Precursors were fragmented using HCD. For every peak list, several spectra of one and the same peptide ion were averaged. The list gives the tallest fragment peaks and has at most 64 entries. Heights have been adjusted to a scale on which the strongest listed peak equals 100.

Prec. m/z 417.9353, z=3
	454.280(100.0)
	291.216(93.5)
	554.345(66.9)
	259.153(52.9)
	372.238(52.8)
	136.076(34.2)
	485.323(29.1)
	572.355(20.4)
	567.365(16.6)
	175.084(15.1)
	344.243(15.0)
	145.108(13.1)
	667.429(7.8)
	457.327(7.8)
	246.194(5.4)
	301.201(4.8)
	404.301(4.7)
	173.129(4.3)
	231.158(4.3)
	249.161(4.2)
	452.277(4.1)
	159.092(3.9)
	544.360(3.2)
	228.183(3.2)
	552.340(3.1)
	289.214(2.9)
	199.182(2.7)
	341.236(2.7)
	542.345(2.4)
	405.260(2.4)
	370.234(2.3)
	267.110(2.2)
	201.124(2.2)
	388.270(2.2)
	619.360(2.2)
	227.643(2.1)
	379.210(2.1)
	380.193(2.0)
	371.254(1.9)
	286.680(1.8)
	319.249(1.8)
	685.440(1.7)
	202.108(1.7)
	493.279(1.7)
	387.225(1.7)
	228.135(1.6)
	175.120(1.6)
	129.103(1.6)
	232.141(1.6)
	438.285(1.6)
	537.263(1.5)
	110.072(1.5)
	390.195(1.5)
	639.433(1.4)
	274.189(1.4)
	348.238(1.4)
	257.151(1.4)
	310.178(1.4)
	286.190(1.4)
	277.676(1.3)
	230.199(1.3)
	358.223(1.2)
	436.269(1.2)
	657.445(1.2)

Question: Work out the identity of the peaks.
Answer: 291.216 (y1); 454.280 (y2); 227.643 (y2^2+); 567.365 (y3); 259.153 (b1); 372.238 (b2); 485.323 (b3); 572.355 (b4); 685.440 (b5); 274.189 (y1-NH3); 436.269 (y2-H2O); 554.345 (b4-H2O); 667.429 (b5-H2O); 231.158 (a1); 344.243 (a2); 457.327 (a3); 544.360 (a4); 657.445 (a5); 173.129 (internal LS-CO); 201.124 (internal LS); 136.076 (immonium Y); 145.108 (whole tag)

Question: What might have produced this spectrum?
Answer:
  (+144.10)-NILSLLYK(+144.10) | very strong, 99%

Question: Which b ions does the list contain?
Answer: b1, b2, b3, b4 and b5.

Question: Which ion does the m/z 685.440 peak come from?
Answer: Peak at m/z 685.440, assigned b5: the first 5 residues (NILSL), charge 1+.

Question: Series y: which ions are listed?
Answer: y1, y2 and y3.